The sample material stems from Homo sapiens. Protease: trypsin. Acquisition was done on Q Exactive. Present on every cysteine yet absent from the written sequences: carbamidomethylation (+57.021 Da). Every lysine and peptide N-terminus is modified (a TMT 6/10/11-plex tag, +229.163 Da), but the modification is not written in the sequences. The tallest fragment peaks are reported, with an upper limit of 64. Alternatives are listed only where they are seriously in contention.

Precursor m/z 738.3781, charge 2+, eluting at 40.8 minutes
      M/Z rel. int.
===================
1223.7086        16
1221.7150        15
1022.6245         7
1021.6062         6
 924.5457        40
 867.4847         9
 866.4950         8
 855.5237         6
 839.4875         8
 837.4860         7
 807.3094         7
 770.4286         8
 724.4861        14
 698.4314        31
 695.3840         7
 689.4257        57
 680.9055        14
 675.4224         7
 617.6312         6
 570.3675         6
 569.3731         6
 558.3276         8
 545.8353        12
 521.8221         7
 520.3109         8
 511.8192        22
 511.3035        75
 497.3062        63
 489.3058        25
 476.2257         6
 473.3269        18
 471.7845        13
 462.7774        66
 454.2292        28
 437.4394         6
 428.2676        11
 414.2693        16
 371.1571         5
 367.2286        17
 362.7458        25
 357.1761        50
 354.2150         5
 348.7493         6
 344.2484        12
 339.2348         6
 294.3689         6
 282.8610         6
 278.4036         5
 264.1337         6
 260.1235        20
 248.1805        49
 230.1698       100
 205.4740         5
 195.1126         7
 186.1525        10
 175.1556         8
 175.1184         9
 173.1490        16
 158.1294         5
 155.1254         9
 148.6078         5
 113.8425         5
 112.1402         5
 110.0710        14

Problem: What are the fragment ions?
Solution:
m/z 110.07: immonium H
m/z 230.17: intact tag
m/z 260.12: y3
m/z 339.23: a1
m/z 357.18: y4
m/z 367.23: b1
m/z 454.23: y5
m/z 462.78: b4-98^2
m/z 511.30: b5-98^2
m/z 724.49: b2
m/z 855.52: b3
m/z 924.55: b4-98
m/z 1021.61: b5-98

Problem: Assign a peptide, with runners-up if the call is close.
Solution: HKMS[Phospho]PPPSG
How sure: 0.99

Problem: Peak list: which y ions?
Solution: y3, y4 and y5.